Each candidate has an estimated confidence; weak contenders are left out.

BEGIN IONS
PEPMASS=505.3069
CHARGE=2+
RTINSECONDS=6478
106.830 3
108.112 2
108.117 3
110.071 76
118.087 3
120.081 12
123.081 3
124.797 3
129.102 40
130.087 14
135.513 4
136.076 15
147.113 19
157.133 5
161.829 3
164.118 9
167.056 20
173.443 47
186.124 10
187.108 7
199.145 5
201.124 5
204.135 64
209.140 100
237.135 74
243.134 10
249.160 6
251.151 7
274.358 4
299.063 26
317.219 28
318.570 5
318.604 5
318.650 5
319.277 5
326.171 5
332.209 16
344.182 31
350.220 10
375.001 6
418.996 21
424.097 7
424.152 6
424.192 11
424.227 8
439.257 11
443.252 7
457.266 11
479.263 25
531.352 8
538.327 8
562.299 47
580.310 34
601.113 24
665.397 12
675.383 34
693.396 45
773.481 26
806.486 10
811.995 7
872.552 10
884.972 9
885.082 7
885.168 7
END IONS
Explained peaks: y1 +K = 147.11, y2 +G = 204.14, y3 +I = 317.22, y5 +TL = 531.35, y7 +IE = 773.48, y8 +V = 872.55, b2 +HV = 237.14, b3 +I = 350.22, b4 +E = 479.26, b5 +T = 580.31, b6 +L = 693.40, b7 +I = 806.49, y1-H2O = 129.10, y1-NH3 = 130.09, y2-H2O = 186.12, y2-NH3 = 187.11, b3-H2O = 332.21, b5-H2O = 562.30, b6-H2O = 675.38, a2 = 209.14, a6 = 665.40, internal-IE = 243.13, internal-IET-H2O = 326.17, internal-IET = 344.18, internal-VIET = 443.25, internal-IETL = 457.27, immonium H = 110.07
Best hit: HVIETLIGK - confident
Monoisotopic mass: 1008.5968 Da | Protein: T-complex protein 1 subunit epsilon (CCT5, P48643) | Residues: 505-513 | Organism: Homo sapiens | Order taken from the database: none

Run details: The sample was prepared from Homo sapiens. Enzyme field: none; sample not digested. The measurements were made on Orbitrap Fusion.